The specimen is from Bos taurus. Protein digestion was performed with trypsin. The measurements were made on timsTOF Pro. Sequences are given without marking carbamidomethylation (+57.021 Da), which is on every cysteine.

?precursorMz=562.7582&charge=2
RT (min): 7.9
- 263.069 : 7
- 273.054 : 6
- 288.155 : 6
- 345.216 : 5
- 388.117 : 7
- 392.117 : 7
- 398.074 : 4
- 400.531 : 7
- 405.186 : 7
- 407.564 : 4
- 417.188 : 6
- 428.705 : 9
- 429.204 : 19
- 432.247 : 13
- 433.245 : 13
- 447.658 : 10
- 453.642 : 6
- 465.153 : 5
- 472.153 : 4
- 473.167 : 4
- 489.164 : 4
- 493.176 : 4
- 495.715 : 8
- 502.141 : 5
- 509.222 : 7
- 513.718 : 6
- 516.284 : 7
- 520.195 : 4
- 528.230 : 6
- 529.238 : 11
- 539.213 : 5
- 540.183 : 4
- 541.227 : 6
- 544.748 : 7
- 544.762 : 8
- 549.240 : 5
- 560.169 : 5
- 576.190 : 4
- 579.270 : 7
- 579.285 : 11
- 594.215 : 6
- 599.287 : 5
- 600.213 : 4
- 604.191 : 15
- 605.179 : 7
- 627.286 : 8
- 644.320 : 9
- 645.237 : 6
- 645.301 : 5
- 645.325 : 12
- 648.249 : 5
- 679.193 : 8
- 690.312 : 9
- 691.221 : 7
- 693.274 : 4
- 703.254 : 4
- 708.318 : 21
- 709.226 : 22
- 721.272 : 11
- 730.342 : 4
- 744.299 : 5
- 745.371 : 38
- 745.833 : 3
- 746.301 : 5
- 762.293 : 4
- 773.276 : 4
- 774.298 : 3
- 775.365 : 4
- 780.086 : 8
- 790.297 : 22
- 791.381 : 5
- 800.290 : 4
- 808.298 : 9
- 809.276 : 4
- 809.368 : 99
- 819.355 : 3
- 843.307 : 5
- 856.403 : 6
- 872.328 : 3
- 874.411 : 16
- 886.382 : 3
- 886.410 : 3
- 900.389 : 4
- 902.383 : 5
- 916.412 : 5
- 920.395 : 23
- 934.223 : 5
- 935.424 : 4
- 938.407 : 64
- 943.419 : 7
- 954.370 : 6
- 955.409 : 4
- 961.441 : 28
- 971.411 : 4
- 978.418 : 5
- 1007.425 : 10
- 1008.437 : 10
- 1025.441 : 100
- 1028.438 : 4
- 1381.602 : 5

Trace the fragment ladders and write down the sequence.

The precursor ion at m/z 562.7582 carries charge 2+, so its neutral mass is 1123.502 Da.

y ions in order from the C-terminus, measured from water plus a proton (19.018):
y ion 432.247: +413.229 = a stretch of undetermined residues
y ion 579.285: +147.038 = M(+15.99)
y ion 708.318: +129.033 = E
y ion 809.368: +101.050 = T
y ion 938.407: +129.039 = E
y ion 1025.441: +87.034 = S
Last y -> MH+ (whole peptide): 99.07 = V

b ions read from the N-terminal end; the starting point is a proton (1.007):
b ion 693.274: +692.267 = a stretch of undetermined residues
b ion 808.298: +115.024 = D
b ion 978.418: +170.120 = tentatively A + V, or G + L/I, order unknown
Spacing between the final b ion and MH+ minus water: 128.08 = K

Combined: VSETEM(ox)D<170.120>K. These steps give only the mass of each gap.

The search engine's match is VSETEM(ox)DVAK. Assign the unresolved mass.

170.120 = VA (calculated 170.106)
Whole peptide: calculated 1123.507 Da, measured 1123.502.

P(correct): 99%
Peak assignments:
- int M(ox)D, 263.07
- a3, 288.16
- y7^2, 405.19
- y4, 432.25
- b5-18, 528.23
- y5, 579.29
- y6-64, 644.32
- y6-18, 690.31
- b6, 693.27
- y6, 708.32
- b7-64, 744.30
- y7-64, 745.37
- b7-18, 790.30
- b7, 808.30
- y7, 809.37
- y8-64, 874.41
- y8-18, 920.40
- y8, 938.41
- y9-64, 961.44
- b9, 978.42
- y9-18, 1007.43
- y9-18 13C, 1008.44
- y9, 1025.44